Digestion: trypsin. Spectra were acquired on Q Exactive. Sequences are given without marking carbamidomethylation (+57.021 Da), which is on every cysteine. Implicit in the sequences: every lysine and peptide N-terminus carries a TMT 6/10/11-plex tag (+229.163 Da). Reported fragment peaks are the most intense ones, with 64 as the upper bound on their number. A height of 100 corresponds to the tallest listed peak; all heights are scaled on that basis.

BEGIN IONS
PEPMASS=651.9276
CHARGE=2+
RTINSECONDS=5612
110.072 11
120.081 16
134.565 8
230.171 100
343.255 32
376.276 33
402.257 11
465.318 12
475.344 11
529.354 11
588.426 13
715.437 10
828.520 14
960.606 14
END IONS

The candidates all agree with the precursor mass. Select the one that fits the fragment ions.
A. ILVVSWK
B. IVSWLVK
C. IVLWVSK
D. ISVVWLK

Choice B, IVSWLVK.

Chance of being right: 98%
Fragment ions: 230.171: whole tag, 343.255: b1, 376.276: y1, 475.344: y2, 529.354: b3, 588.426: y3, 715.437: b4, 828.520: b5, 960.606: y6